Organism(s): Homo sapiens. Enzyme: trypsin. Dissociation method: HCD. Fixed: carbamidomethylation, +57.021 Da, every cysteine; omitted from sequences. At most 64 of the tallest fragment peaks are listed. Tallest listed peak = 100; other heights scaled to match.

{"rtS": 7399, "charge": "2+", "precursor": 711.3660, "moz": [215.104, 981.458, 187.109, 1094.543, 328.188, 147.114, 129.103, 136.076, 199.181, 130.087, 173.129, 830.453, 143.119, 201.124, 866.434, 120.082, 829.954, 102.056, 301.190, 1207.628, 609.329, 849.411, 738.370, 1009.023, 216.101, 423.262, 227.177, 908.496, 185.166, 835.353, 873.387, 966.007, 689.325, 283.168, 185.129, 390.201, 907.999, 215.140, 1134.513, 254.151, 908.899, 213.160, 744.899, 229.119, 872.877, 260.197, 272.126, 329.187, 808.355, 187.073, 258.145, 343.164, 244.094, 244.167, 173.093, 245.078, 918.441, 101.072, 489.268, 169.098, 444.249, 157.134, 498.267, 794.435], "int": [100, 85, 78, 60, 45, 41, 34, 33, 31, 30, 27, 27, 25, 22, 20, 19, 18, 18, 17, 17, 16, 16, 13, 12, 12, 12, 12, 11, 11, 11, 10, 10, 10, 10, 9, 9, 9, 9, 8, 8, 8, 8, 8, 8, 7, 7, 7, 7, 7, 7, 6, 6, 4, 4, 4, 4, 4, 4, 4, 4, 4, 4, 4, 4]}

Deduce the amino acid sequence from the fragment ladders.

The precursor has m/z 711.3660 and charge 2+, which gives a neutral mass of 1420.717 Da.

y ladder from the C-terminus, baseline water + proton = 19.018:
y1 147.114: +128.096 = K
y2 260.197: +113.083 = L/I
y3 423.262: +163.065 = Y
y 609.329: +186.067 = possibly W, or A + D, or E + G
y 738.370: +129.041 = E
y 866.434: +128.064 = Q
y 981.458: +115.024 = perhaps D
y 1094.543: +113.085 = L/I
y 1207.628: +113.085 = L/I
Beyond the last y ion, up to the whole peptide (MH+): 214.10 = possibly D + V

Beginning at a proton (1.007), read the b ions from the N-terminus:
b2 215.104: +214.097 = possibly D + V
b3 328.188: +113.084 = L/I

The steps fix [gap 214.097]LL[gap 115.024]QE[gap 186.067]YLK, where a mass stands for residues that they leave open. Read L as L or I.

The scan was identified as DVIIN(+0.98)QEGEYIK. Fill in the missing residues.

214.097 = DV (calculated 214.095)
115.024 = N(+0.98) (calculated 115.027)
186.067 = GE (calculated 186.064)
Total: 1420.709 Da calculated, 1420.717 Da from the precursor.

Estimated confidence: firm, 98%
Interpreted peaks: imm(Q) at 101.072 | imm(E) at 102.056 | y1-H2O at 129.103 | y1-NH3 at 130.087 | imm(Y) at 136.076 | y1 at 147.114 | int VI-CO at 185.166 | int EG at 187.073 | a2 at 187.109 | int II-CO at 199.181 | int IN(+0.98)-CO at 201.124 | int VI at 213.160 | b2 at 215.104 | int N(+0.98)Q-CO at 216.101 | int II at 227.177 | int IN(+0.98) at 229.119 | int N(+0.98)Q at 244.094 | y2 at 260.197 | b3 at 328.188 | y3 at 423.262 | y5 at 609.329 | y6 at 738.370 | y7-NH3 at 849.411 | y7 at 866.434 | y8 at 981.458 | y9 at 1094.543 | y10 at 1207.628